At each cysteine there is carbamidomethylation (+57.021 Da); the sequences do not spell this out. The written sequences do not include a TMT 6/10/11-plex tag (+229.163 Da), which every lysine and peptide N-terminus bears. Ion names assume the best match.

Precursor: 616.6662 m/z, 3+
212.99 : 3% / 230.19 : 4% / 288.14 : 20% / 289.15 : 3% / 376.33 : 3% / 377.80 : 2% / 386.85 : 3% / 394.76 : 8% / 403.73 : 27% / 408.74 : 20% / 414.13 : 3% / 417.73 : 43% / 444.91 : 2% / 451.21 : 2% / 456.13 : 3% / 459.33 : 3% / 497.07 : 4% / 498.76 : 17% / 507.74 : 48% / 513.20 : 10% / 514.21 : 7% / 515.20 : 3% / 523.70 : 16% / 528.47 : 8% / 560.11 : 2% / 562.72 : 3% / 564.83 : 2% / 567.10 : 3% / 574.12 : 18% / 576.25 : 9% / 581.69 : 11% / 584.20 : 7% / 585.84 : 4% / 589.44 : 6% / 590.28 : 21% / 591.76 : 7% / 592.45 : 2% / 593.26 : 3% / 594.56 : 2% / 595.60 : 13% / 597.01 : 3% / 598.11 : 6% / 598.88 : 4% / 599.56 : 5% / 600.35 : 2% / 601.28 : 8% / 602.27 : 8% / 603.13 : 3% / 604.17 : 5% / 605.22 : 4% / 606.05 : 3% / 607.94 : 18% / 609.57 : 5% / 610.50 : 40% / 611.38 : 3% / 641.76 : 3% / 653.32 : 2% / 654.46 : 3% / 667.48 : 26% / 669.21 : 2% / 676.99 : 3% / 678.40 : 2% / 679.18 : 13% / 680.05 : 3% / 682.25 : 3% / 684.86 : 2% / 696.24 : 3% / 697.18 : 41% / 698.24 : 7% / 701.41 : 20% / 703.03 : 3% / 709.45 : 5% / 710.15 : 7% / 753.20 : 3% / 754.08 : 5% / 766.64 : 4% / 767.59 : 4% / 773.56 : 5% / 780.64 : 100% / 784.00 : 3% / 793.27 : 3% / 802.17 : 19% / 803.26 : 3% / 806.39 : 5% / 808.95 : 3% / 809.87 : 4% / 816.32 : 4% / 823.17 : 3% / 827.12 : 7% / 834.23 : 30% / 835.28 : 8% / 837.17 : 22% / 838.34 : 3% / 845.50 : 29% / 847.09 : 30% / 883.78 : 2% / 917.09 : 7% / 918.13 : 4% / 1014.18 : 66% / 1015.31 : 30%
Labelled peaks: 780.64: b_12(2+) | 1014.18: y_8 | 507.74: y_8(2+) | 417.73: b_6(2+) | 697.18: b_5 or y_12(2+) | 610.50: prec-H2O(3+) | 1015.31: y_8 iso1 | 834.23: b_6 | 837.17: b_13(2+) | 288.14: y_2 | 802.17: y_6 | 574.12: b_9(2+) | 498.76: y_8-H2O(2+) | 523.70: b_8(2+) | 679.18: b_5-H2O | 513.20: b_3 | 576.25: y_9(2+) | 835.28: b_6 iso1 | 803.26: y_6 iso1 | 456.13: b_2 | 680.05: b_5-H2O iso1
Potential peptides:
  ILGPSHPDTSYYIR, probability 99%
Mods: only the fixed ones
Calculated monoisotopic mass: 1846.9780 Da
Intensity explained: 53%
Bond coverage: 8 of 13

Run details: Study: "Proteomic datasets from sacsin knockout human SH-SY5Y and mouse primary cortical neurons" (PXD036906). Species sampled: Mus musculus. Digested with trypsin. Acquired with CID fragmentation. Fragment tolerance: 0.5 m/z.